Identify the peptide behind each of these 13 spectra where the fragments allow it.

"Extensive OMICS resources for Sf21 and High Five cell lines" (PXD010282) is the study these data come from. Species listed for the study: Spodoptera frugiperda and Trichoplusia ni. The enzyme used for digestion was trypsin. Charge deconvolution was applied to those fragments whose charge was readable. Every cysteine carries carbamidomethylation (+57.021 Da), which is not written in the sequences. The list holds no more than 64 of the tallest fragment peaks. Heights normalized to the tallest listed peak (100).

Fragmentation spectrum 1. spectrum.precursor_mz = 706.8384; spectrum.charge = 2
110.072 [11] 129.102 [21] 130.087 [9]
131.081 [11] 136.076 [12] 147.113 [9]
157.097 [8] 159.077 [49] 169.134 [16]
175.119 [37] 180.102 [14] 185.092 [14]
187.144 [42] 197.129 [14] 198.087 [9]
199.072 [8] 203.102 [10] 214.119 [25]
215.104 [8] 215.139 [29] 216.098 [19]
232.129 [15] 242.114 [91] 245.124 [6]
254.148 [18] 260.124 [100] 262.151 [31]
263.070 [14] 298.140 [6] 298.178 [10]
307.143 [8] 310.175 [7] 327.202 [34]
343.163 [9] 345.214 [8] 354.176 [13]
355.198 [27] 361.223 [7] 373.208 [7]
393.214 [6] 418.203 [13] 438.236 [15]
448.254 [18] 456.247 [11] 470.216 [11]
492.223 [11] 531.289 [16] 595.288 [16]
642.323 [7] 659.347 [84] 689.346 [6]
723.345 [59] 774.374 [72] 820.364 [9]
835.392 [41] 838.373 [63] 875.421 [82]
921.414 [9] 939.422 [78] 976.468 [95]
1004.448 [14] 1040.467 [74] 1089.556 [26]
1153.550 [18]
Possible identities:
#1 TGTLTTN[Deamidated]QM[Oxidation]SVSR: 99%
Fragment annotation: a(2) at 131.081, b(2) at 159.077, y(1) at 175.119, internal-TT-H2O at 185.092, internal-TL-CO at 187.144, internal-TL-H2O at 197.129, internal-TT at 203.102, internal-TL at 215.139, a(3) at 232.129, b(3)-H2O at 242.114, y(2)-NH3 at 245.124, b(3) at 260.124, y(2) at 262.151, a(4) at 345.214, b(4)-H2O at 355.198, y(3) at 361.223, b(4) at 373.208, y(4) at 448.254, b(5)-H2O at 456.247, y(8)++ at 470.216, y(5)-CH4SO at 531.289, y(5) at 595.288, y(6)-CH4SO at 659.347, y(6) at 723.345, y(7)-CH4SO at 774.374, y(7)-H2O at 820.364, y(7) at 838.373, y(8)-CH4SO at 875.421, y(8)-H2O at 921.414, y(8) at 939.422, y(9)-CH4SO at 976.468, y(9) at 1040.467, y(10)-CH4SO at 1089.556, y(10) at 1153.550

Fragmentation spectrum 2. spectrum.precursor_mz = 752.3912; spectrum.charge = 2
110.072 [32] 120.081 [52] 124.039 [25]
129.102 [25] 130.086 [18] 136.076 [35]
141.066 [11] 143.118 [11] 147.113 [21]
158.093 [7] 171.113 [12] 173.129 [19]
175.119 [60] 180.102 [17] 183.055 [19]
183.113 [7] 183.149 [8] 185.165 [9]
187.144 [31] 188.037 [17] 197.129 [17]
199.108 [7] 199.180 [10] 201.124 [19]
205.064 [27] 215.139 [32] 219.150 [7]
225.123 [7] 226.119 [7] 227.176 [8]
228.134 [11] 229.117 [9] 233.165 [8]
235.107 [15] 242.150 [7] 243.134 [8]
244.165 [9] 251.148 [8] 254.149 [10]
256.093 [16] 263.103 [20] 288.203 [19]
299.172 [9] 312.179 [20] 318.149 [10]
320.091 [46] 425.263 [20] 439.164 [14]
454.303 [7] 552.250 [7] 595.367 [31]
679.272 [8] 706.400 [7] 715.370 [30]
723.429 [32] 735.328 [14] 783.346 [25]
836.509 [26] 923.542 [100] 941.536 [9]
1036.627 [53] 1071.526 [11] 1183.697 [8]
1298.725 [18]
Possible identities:
#1 GM[Oxidation]DFLSLQGIIHR picked at isotope +1: 99%
Fragment annotation: imm(H) at 110.072, imm(F) at 120.081, b(2)-CH4SO at 141.066, internal-GI-CO at 143.118, y(1)-NH3 at 158.093, internal-GI at 171.113, internal-LS-CO at 173.129, y(1) at 175.119, internal-LS-H2O at 183.113, internal-II-CO at 199.180, internal-LS at 201.124, b(2) at 205.064, internal-II at 227.176, internal-DF-CO at 235.107, internal-LQ at 242.150, b(3)-CH4SO at 256.093, internal-DF at 263.103, internal-LQG at 299.172, y(2) at 312.179, b(3) at 320.091, y(3) at 425.263, y(5) at 595.367, y(6)-NH3 at 706.400, y(6) at 723.429, y(7) at 836.509, y(8) at 923.542, y(9) at 1036.627, y(10) at 1183.697, y(11) at 1298.725

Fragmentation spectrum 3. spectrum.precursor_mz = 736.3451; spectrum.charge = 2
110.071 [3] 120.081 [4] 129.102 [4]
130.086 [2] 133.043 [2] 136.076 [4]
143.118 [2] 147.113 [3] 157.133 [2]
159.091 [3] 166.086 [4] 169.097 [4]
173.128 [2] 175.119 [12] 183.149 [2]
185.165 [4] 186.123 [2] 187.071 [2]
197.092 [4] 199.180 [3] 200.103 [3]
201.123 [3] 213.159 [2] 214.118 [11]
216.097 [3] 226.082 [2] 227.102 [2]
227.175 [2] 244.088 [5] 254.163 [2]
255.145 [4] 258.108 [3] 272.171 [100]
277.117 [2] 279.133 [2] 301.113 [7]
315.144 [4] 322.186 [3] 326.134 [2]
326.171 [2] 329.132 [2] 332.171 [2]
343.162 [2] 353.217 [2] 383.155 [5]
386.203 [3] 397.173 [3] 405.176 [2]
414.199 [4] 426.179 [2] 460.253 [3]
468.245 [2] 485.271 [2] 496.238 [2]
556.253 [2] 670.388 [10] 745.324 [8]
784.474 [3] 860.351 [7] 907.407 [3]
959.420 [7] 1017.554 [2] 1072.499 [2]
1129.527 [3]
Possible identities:
#1 VNEGLVDGWDDPR: 99%
Fragment annotation: imm(W) at 159.091, y(1) at 175.119, internal-LV-CO at 185.165, a(2) at 186.123, internal-EG at 187.071, b(2)-NH3 at 197.092, internal-LV at 213.159, b(2) at 214.118, y(2)-H2O at 254.163, y(2)-NH3 at 255.145, y(2) at 272.171, internal-NEG at 301.113, b(3)-NH3 at 326.134, b(3) at 343.162, b(4)-NH3 at 383.155, internal-NEGL at 414.199, b(5)-NH3 at 496.238, y(6) at 745.324, y(7) at 860.351, y(8) at 959.420, y(9) at 1072.499, y(10) at 1129.527

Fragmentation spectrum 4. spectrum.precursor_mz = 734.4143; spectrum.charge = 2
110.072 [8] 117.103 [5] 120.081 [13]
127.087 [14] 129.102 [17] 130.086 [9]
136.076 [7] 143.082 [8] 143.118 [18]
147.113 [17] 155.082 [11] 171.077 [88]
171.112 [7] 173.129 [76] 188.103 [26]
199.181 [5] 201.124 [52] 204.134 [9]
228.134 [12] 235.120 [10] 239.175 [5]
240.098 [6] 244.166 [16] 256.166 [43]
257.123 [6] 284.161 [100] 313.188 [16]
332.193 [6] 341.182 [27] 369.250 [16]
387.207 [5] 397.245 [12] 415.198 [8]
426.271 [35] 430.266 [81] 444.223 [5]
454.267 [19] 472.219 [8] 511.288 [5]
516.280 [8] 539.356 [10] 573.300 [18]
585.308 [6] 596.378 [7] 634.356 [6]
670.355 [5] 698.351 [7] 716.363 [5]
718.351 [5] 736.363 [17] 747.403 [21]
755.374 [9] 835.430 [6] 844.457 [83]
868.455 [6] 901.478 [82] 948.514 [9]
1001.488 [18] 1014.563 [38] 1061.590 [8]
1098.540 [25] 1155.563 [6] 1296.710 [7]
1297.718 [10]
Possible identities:
#1 GLP[Oxidation]GILGPP[Oxidation]GFP[Oxidation]GIK: 75%
#2 none of these: 25%
Fragment annotation: imm(F) at 120.081, internal-GP-CO at 127.087, y(1)-H2O at 129.102, y(1)-NH3 at 130.086, internal-P[Oxidation]G-CO at 143.082, a(2) at 143.118, y(1) at 147.113, internal-GP at 155.082, internal-P[Oxidation]G at 171.077, b(2) at 171.112, a(3) at 256.166, b(3) at 284.161, a(4) at 313.188, b(4) at 341.182, internal-LP[Oxidation]GI at 397.245, internal-PP[Oxidation]GF at 415.198, a(5) at 426.271, y(4) at 430.266, b(5) at 454.267, y(6) at 634.356, y(7) at 747.403, y(8) at 844.457, y(9) at 901.478, y(10) at 1014.563, y(13) at 1297.718

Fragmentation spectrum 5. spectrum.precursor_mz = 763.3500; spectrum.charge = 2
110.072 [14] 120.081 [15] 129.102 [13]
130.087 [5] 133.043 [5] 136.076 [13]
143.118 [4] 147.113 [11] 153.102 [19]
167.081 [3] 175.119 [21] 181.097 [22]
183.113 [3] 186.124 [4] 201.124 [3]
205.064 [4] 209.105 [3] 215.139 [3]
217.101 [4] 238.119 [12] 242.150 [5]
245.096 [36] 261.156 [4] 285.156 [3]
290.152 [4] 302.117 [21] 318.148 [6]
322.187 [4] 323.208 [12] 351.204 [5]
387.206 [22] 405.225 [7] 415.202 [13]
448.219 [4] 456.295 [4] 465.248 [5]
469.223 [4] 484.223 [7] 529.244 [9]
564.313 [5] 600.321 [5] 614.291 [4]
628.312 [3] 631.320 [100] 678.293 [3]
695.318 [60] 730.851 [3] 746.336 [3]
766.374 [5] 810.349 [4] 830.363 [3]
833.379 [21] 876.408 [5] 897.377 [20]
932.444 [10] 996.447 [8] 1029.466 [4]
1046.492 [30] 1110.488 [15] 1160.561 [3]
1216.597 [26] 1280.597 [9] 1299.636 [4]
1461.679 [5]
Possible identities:
#1 M[Oxidation]PGLNDEEFDITK picked at isotope +1: 45%
#2 MP[Oxidation]GLNDEEFDITK picked at isotope +1: 25%
#3 none of these: 30%
Fragment annotation (first sequence): imm(F) at 120.081, y(1)-H2O at 129.102, y(1)-NH3 at 130.087, y(1) at 147.113, b(2)-CH4SO at 181.097, a(2) at 217.101, b(3)-CH4SO at 238.119, b(2) at 245.096, internal-GLN at 285.156, b(3) at 302.117, b(4)-CH4SO at 351.204, a(4) at 387.206, b(4) at 415.202, b(5)-CH4SO at 465.248, b(5) at 529.244, precursor-CH4SO++ at 730.851, y(8) at 996.447, y(9) at 1110.488, y(11) at 1280.597

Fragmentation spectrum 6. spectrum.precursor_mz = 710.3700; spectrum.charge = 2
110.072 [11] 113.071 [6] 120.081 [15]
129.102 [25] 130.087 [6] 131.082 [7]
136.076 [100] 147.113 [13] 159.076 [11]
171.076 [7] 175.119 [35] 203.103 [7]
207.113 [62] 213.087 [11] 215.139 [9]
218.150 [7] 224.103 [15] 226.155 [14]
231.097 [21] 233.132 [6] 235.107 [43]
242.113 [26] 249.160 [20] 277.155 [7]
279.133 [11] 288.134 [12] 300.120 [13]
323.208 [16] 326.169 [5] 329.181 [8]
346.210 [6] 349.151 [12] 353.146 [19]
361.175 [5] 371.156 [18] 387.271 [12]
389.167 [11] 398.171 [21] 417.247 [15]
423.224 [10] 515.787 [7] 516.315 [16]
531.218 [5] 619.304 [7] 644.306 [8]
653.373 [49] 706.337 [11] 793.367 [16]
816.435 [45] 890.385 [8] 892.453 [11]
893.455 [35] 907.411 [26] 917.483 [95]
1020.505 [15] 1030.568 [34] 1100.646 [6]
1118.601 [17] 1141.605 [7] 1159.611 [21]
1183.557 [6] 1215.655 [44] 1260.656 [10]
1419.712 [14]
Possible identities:
#1 ASTEITYHEIVR picked at isotope +1: 99%
Fragment annotation: imm(H) at 110.072, a(2) at 131.082, imm(Y) at 136.076, b(2) at 159.076, y(1) at 175.119, internal-TE-CO at 203.103, internal-TE-H2O at 213.087, internal-IT at 215.139, internal-TE at 231.097, b(3)-H2O at 242.113, a(4) at 361.175, b(4)-H2O at 371.156, y(3) at 387.271, b(4) at 389.167, y(8)++ at 515.787, y(4) at 516.315, internal-TYHE at 531.218, y(5) at 653.373, y(6) at 816.435, y(7) at 917.483, y(8) at 1030.568, y(9)-H2O at 1141.605, y(9) at 1159.611, y(10) at 1260.656

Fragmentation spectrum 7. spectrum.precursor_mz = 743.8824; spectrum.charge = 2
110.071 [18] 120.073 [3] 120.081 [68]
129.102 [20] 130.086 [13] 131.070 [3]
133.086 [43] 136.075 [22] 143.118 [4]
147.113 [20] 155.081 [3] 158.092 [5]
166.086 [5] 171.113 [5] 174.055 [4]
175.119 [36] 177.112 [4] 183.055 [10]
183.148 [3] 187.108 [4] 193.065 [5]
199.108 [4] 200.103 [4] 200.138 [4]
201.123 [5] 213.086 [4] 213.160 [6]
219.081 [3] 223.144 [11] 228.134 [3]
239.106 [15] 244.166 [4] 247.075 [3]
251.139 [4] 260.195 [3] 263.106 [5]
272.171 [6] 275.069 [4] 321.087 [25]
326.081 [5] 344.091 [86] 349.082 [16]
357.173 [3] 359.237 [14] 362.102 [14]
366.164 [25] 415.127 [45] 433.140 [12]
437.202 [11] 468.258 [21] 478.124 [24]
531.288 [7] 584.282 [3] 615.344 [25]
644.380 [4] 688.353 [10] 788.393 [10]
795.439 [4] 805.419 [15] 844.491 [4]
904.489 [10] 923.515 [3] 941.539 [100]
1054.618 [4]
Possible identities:
#1 [Formyl]-DMSALPTVLGDALR: 85%
#2 none of these: 15%
Fragment annotation: y(1)-NH3 at 158.092, y(1) at 175.119, a(2) at 247.075, b(2) at 275.069, b(3)-H2O at 344.091, y(3) at 359.237, b(3) at 362.102, b(4)-H2O at 415.127, b(4) at 433.140, y(5) at 531.288, y(6) at 644.380, y(8) at 844.491, y(9)-H2O at 923.515, y(9) at 941.539, y(10) at 1054.618

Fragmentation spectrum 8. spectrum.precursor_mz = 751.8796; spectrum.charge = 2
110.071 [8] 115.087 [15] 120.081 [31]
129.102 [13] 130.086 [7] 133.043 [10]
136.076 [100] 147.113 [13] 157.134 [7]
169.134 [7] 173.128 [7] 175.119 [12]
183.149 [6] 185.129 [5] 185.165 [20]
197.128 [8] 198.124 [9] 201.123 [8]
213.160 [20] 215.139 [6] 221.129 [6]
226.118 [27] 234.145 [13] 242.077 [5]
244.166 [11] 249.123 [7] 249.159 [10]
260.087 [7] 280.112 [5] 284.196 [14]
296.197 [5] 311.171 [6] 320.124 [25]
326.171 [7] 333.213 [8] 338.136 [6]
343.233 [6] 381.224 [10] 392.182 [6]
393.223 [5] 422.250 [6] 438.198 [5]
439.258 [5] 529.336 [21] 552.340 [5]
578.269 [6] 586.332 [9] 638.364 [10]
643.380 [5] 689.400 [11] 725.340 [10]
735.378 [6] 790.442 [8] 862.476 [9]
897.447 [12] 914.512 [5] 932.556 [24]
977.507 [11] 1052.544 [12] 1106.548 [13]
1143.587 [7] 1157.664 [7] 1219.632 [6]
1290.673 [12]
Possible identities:
#1 SSYLDFFNPVVSK: 99%
Fragment annotation: imm(F) at 120.081, y(1)-H2O at 129.102, y(1)-NH3 at 130.086, imm(Y) at 136.076, y(1) at 147.113, y(2) at 234.145, internal-PVV at 296.197, internal-NPV at 311.171, b(3)-H2O at 320.124, y(3) at 333.213, b(3) at 338.136, internal-YLD at 392.182, y(5) at 529.336, y(6) at 643.380, y(7) at 790.442, y(9) at 1052.544

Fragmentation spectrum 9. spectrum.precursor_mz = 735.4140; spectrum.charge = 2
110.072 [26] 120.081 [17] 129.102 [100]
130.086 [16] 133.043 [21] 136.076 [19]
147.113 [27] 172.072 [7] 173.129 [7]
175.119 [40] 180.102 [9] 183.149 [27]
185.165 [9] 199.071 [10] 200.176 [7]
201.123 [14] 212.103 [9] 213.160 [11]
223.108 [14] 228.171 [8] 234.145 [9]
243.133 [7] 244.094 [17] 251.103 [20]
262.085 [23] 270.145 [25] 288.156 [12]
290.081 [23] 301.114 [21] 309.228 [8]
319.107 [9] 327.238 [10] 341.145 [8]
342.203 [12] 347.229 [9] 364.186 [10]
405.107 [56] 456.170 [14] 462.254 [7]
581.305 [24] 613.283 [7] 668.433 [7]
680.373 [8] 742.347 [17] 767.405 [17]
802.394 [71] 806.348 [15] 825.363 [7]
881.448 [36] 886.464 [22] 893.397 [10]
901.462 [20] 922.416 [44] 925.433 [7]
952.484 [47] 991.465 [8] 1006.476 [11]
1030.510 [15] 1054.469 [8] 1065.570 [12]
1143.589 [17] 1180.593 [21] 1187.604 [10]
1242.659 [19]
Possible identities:
#1 KVVLEVPNEDSLK: 99%
Source protein: peptidyl-tRNA hydrolase (LOC118281607, A0A9R0DK39); Protein positions: 60-72
Fragment annotation: y(1)-H2O at 129.102, y(1)-NH3 at 130.086, y(1) at 147.113, a(2) at 200.176, b(2) at 228.171, b(3)-H2O at 309.228, b(3) at 327.238, internal-PNE at 341.145, internal-VLE at 342.203, y(3) at 347.229, internal-PNED at 456.170, y(4) at 462.254, b(6) at 668.433, y(7) at 802.394, y(8) at 901.462, y(9) at 1030.510, y(10) at 1143.589, y(11) at 1242.659

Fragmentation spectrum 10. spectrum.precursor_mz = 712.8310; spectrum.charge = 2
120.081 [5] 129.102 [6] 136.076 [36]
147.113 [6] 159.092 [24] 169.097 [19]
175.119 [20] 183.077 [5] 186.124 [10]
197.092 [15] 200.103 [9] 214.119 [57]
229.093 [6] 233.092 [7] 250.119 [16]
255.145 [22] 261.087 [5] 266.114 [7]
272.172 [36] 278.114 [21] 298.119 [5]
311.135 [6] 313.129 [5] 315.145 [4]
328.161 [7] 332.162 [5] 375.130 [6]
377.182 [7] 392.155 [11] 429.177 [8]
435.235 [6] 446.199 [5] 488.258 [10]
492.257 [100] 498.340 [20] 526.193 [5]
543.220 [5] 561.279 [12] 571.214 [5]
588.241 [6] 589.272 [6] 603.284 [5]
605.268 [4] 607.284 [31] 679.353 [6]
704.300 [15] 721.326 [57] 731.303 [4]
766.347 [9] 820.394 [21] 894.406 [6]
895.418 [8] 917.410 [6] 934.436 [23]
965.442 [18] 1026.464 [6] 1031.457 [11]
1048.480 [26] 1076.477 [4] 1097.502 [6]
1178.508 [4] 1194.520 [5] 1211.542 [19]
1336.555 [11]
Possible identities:
#1 VNYNNVNN[Deamidated]GYPR: 99%
Fragment annotation: imm(Y) at 136.076, y(1) at 175.119, a(2) at 186.124, b(2)-NH3 at 197.092, b(2) at 214.119, internal-NN at 229.093, internal-NY-CO at 250.119, y(2)-NH3 at 255.145, y(2) at 272.172, internal-NY at 278.114, internal-NNV at 328.161, b(3) at 377.182, internal-NYN at 392.155, y(3) at 435.235, y(4) at 492.257, b(5)-NH3 at 588.241, b(5) at 605.268, y(5) at 607.284, y(6)-NH3 at 704.300, y(6) at 721.326, y(7) at 820.394, y(8)-NH3 at 917.410, y(8) at 934.436, y(9)-NH3 at 1031.457, y(9) at 1048.480, y(10)-NH3 at 1194.520, y(10) at 1211.542

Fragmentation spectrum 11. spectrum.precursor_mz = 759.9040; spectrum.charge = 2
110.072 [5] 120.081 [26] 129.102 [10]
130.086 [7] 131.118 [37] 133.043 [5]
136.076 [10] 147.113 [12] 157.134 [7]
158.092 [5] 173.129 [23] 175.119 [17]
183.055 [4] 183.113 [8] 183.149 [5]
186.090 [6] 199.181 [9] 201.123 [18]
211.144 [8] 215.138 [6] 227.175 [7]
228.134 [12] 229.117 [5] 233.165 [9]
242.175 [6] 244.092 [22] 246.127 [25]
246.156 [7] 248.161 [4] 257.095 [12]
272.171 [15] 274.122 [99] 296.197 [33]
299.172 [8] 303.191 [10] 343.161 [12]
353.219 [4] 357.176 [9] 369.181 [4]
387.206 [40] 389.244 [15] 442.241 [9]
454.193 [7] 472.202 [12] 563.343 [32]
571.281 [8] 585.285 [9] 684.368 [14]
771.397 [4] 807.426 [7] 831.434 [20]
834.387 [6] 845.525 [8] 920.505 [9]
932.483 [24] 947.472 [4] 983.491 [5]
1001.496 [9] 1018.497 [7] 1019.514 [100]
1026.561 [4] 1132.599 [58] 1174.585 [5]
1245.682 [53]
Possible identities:
#1 LCLISTFLED[Dehydrated]GLR: 85%
#2 none of these: 15%
Fragment annotation: imm(F) at 120.081, imm(C(cam)) at 133.043, y(1)-NH3 at 158.092, internal-IS-CO at 173.129, y(1) at 175.119, internal-IS-H2O at 183.113, internal-LI-CO at 199.181, internal-IS at 201.123, internal-LI at 227.175, a(2) at 246.127, b(2) at 274.122, b(3) at 387.206, y(4) at 442.241, y(5) at 571.281, y(6) at 684.368, y(7) at 831.434, y(8) at 932.483, y(9)-H2O at 1001.496, y(9) at 1019.514, y(10) at 1132.599, b(10) at 1174.585, y(11) at 1245.682

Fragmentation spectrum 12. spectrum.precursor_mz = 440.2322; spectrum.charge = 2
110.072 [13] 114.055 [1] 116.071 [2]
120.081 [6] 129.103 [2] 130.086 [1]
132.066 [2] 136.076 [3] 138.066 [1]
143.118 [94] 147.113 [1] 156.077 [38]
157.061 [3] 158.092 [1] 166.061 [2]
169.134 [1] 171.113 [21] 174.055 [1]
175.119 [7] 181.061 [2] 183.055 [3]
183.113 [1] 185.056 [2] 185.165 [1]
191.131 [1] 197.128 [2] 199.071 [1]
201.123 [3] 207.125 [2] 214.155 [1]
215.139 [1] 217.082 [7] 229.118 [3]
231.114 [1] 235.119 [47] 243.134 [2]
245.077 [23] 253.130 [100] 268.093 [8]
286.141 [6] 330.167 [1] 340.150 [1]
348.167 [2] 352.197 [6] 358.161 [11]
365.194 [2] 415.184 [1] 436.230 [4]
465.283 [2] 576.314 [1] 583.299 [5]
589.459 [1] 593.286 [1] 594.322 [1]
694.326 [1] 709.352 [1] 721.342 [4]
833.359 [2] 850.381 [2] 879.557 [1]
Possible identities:
#1 GLDELVPH: 99%
Fragment annotation: imm(H) at 110.072, y(1)-H2O at 138.066, a(2) at 143.118, y(1) at 156.077, internal-VP-CO at 169.134, b(2) at 171.113, internal-VP at 197.128, internal-LD-CO at 201.123, internal-EL-CO at 215.139, internal-DE-CO at 217.082, internal-LD at 229.118, y(2)-H2O at 235.119, internal-EL at 243.134, internal-DE at 245.077, y(2) at 253.130, b(3) at 286.141, internal-LDE-H2O at 340.150, y(3) at 352.197, internal-LDE at 358.161, b(4) at 415.184, y(4) at 465.283, y(5)-H2O at 576.314, y(5) at 594.322, y(6) at 709.352

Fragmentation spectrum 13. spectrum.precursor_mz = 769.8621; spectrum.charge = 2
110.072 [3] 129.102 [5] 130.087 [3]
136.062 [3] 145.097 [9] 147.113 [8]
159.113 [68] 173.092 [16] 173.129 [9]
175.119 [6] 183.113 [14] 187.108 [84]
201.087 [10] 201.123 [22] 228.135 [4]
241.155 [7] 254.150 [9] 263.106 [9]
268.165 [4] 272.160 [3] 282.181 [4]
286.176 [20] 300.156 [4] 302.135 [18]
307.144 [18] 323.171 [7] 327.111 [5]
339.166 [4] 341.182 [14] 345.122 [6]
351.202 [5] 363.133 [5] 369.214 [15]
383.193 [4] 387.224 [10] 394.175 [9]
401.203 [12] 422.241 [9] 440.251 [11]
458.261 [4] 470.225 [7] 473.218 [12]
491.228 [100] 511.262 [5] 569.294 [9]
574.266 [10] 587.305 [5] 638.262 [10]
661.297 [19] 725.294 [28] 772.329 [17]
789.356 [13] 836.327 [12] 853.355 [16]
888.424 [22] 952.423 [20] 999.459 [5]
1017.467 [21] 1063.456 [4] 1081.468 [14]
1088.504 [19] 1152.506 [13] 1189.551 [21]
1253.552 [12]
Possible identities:
#1 SVVTAEVQSM[Oxidation]PSCK: 99%
Fragment annotation: y(1)-H2O at 129.102, y(1)-NH3 at 130.087, internal-TA-CO at 145.097, y(1) at 147.113, a(2) at 159.113, internal-TA at 173.092, internal-VT-CO at 173.129, internal-VT-H2O at 183.113, b(2) at 187.108, internal-AE at 201.087, internal-VT at 201.123, internal-VQ at 228.135, internal-VTA-H2O at 254.150, b(3)-H2O at 268.165, internal-VTA at 272.160, b(3) at 286.176, internal-AEV at 300.156, internal-TAE at 302.135, y(2) at 307.144, internal-PSC-H2O at 327.111, internal-PSC at 345.122, internal-QSM[Oxidation] at 363.133, b(4)-H2O at 369.214, b(4) at 387.224, y(3) at 394.175, internal-VTAE at 401.203, b(5)-H2O at 440.251, b(5) at 458.261, y(4)-H2O at 473.218, y(4) at 491.228, b(6)-H2O at 569.294, y(5)-CH4SO at 574.266, b(6) at 587.305, y(5) at 638.262, y(6)-CH4SO at 661.297, y(6) at 725.294, y(7)-CH4SO at 789.356, y(7)-NH3 at 836.327, y(7) at 853.355, y(8)-CH4SO at 888.424, y(8) at 952.423, y(9)-CH4SO at 1017.467, y(9)-H2O at 1063.456, y(9) at 1081.468, y(10)-CH4SO at 1088.504, y(10) at 1152.506, y(11)-CH4SO at 1189.551, y(11) at 1253.552